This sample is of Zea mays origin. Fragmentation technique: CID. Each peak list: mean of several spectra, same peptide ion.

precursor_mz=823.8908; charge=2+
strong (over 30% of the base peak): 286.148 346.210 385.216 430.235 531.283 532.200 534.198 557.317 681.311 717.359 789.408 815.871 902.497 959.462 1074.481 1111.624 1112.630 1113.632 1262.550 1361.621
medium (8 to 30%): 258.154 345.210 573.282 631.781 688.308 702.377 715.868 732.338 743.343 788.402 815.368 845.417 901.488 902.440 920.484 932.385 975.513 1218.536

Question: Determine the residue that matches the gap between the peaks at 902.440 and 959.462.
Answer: That is a gap of 57.022, so it matches glycine (G) (residue mass 57.021).

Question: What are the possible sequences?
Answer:
#1 WVVGMDGGQWTPASR	99%

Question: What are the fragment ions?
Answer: {"258.15": "a2", "286.15": "b2", "385.22": "b3", "430.24": "y4", "531.28": "y5", "573.28": "b5", "631.78": "y12(2+)", "681.31": "y13(2+)", "688.31": "b6", "717.36": "y6", "815.37": "parent-NH3(2+)", "815.87": "parent-NH3(2+)+i", "845.42": "y7", "902.44": "y8", "959.46": "y9", "1074.48": "y10", "1262.55": "y12", "1361.62": "y13"}

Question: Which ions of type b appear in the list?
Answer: b2, b3, b5 and b6.

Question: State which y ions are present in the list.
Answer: y4, y5, y6, y7, y8, y9, y10, y12 and y13.